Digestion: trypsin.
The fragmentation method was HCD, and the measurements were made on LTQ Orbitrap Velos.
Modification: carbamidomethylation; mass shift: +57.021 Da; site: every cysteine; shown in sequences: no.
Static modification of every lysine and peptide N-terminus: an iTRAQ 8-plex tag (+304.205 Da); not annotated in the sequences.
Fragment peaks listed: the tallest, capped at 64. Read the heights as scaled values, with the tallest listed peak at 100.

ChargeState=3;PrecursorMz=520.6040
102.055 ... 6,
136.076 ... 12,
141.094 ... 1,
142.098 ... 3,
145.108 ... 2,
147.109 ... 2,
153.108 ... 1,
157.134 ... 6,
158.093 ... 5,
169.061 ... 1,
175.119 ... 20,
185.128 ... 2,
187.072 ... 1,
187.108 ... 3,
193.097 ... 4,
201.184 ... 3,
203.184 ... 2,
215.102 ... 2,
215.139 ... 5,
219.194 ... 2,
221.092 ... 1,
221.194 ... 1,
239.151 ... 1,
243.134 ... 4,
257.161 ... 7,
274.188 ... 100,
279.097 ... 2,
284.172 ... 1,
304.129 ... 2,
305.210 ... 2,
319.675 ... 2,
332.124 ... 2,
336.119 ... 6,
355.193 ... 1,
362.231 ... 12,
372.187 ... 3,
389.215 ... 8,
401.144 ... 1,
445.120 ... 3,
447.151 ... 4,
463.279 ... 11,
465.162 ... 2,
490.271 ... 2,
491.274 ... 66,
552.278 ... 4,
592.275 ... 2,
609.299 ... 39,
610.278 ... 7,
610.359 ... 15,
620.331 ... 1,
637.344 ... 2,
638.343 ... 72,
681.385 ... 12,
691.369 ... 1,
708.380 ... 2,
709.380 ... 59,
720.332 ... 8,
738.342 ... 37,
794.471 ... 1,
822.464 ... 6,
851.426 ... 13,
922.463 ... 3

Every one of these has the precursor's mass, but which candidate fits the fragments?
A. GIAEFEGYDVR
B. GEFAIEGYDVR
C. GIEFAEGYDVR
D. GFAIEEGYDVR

Candidate B.

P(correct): 0.99
What each peak is:
175.119  y1
274.188  y2
389.215  y3
552.278  y4
609.299  y5
738.342  y6
851.426  y7
922.463  y8
362.231  b1
491.274  b2
638.343  b3
709.380  b4
822.464  b5
158.093  y1-NH3
257.161  y2-NH3
372.187  y3-NH3
592.275  y5-NH3
720.332  y6-H2O
620.331  b3-H2O
691.369  b4-H2O
463.279  a2
681.385  a4
794.471  a5
157.134  internal-AI-CO
169.061  internal-EG-H2O
185.128  internal-AI
187.072  internal-EG
187.108  internal-DV-CO
193.097  internal-GY-CO
215.102  internal-DV
215.139  internal-IE-CO
221.092  internal-GY
243.134  internal-IE
279.097  internal-YD
336.119  internal-GYD
465.162  internal-EGYD
102.055  imm E
136.076  imm Y
305.210  intact tag